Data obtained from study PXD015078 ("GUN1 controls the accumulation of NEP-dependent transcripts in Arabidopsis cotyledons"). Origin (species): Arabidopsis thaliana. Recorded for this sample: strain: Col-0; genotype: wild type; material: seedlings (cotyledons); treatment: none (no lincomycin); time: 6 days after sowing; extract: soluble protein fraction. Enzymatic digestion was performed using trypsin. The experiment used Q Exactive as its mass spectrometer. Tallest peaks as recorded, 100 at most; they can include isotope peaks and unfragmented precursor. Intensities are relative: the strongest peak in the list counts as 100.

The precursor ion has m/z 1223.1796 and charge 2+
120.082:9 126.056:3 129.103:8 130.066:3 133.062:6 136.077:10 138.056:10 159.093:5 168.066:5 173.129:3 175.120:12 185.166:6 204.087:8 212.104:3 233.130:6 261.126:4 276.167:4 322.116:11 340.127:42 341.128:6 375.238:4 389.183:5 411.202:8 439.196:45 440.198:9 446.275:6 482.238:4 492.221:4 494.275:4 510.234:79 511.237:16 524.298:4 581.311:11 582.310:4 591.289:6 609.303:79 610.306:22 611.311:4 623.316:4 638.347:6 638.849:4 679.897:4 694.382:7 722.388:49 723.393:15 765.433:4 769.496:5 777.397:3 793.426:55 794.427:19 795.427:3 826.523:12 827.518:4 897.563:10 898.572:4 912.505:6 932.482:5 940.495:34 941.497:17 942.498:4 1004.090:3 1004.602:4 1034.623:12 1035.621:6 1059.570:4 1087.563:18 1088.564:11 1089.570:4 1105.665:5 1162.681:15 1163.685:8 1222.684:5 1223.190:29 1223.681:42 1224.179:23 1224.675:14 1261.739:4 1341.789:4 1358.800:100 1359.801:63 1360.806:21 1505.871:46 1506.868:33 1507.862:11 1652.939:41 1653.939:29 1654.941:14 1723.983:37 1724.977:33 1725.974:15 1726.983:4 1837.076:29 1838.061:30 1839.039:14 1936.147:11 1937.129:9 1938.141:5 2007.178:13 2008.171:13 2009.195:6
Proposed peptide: DSHVAVLAFFPVGAHAGPLLAVTR [0.99]
Elemental formula: C114H177N31O29
Error: +4.8 ppm
Peak labels:
y1	175.120
y2	276.167
y3	375.238
y4	446.275
y7	769.496
y8	826.523
y9	897.563
y10	1034.623
y11	1105.665
y12	1162.681
y13	1261.739
y14	1358.800
y14++	679.897
y15	1505.871
y16	1652.939
y17	1723.983
y18	1837.076
y19	1936.147
y20	2007.178
y20++	1004.090
b3	340.127
b4	439.196
b5	510.234
b6	609.303
b7	722.388
b8	793.426
b9	940.495
b10	1087.563
y14-NH3	1341.789
b3-H2O	322.116
b5-H2O	492.221
b6-H2O	591.289
a4	411.202
a5	482.238
a6	581.311
a8	765.433
a9	912.505
a10	1059.570
parent++	1223.190
immonium F	120.082
b3 isotope	341.128
b4 isotope	440.198
b5 isotope	511.237
a6 isotope	582.310
b6 isotope	610.306
b6 2nd isotope	611.311
b7 isotope	723.393
b8 isotope	794.427
b8 2nd isotope	795.427
y9 isotope	898.572
b9 isotope	941.497
b9 2nd isotope	942.498
y10 isotope	1035.621
b10 isotope	1088.564
b10 2nd isotope	1089.570
y12 isotope	1163.685
parent++ isotope	1223.681
parent++ 2nd isotope	1224.179
parent++ 3rd isotope	1224.675
y14 isotope	1359.801
y14 2nd isotope	1360.806
y15 isotope	1506.868
y15 2nd isotope	1507.862
y16 isotope	1653.939
y16 2nd isotope	1654.941
y17 isotope	1724.977
y17 2nd isotope	1725.974
y17 3rd isotope	1726.983
y20 isotope	2008.171